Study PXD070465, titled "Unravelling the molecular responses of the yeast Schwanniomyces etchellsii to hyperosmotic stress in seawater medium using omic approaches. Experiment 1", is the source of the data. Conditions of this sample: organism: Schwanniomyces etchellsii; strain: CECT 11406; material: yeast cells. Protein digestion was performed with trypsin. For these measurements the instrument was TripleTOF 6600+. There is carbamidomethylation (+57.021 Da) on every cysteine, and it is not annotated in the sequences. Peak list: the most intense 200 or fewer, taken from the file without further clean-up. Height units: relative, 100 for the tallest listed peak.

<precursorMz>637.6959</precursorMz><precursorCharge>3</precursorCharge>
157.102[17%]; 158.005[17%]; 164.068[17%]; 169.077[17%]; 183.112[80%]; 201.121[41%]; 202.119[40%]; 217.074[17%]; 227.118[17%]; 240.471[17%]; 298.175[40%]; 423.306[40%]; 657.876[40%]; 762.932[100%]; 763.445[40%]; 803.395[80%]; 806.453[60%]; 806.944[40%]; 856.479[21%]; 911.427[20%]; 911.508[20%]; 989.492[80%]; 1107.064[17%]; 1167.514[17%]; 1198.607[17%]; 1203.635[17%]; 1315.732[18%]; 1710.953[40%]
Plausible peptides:
  VTVSPLVLLSVVDHYNR (confidence 90%)
Chemical formula: C87H143N23O25; Theoretical neutral mass: 1910.0625 Da; Precursor mass error: +1.7 ppm; Share of listed intensity explained: 59%; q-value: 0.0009; Measured neutral mass: 1910.066 Da; Order not fixed by the main ion series: V1-T2, P5-L6, V7-L9, S10-V11, V12-R17
Interpreted peaks:
803.395: y6
989.492: y8
657.876: y11(2+)
762.932: y13(2+)
806.453: y14(2+)
1710.953: y15
201.121: b2
1198.607: y10-NH3
183.112: b2-H2O
298.175: int SPL